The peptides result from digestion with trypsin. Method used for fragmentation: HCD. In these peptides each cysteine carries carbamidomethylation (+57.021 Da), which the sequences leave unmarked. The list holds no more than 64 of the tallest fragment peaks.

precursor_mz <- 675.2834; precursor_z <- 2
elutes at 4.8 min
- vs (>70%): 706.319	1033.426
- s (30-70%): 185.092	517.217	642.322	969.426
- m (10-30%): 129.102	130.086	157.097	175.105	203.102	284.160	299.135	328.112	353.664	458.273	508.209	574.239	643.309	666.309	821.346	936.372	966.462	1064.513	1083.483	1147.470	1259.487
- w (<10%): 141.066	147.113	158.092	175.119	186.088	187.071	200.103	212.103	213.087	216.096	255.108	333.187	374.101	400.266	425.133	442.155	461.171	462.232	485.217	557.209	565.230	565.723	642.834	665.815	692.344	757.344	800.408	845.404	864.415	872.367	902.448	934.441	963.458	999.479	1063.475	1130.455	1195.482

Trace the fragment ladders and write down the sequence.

Precursor: m/z 675.2834; charge: 2+; neutral mass: 1348.552 Da.

The y ladder begins at 19.018 (water plus a proton) and is read from the C-terminus:
y1 175.119: +156.101 = R
y3 333.187: +158.068 = a gap that fits A + S, or G + T (order open)
y4 462.232: +129.045 = E
y6 706.319: +244.087 = a gap that fits D + E, or M(+15.99) + P (order open)
y7 821.346: +115.027 = D
y8 936.372: +115.026 = D
y9 1033.426: +97.054 = P
y10 1147.470: +114.044 = N
From the last y ion to the intact peptide (MH+): 202.09 = a gap that fits A + M, or T + T (order open)

That gives {202.09}NPDD{244.087}E{158.068}R; these steps do not settle the rest.

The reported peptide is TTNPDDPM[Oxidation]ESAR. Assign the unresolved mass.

202.09: TT, 202.095 by calculation
244.087: PM[Oxidation], 244.088 by calculation
158.068: SA, 158.069 by calculation
Total: 1348.557 Da calculated, 1348.552 Da from the precursor.

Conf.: secure
Peaks accounted for: 1033.426 y9; 706.319 y6; 517.217 y9²⁺; 969.426 y9-CH4SO; 185.092 b2-H2O; 642.322 y6-CH4SO; 203.102 b2; 821.346 y7; 574.239 y10²⁺; 1147.470 y10; 936.372 y8; 299.135 b3-H2O; 328.112 internal-PDD; 353.664 y6²⁺; 508.209 y9-H2O²⁺; 565.723 y10-NH3²⁺; 462.232 y4; 757.344 y7-CH4SO; 175.119 y1; 442.155 internal-NPDD; 333.187 y3; 213.087 internal-PD; 485.217 y9-CH4SO²⁺; 212.103 internal-NP; 565.230 y10-H2O²⁺; 158.092 y1-NH3; 216.096 internal-TN; 461.171 internal-PM[Oxidation]ES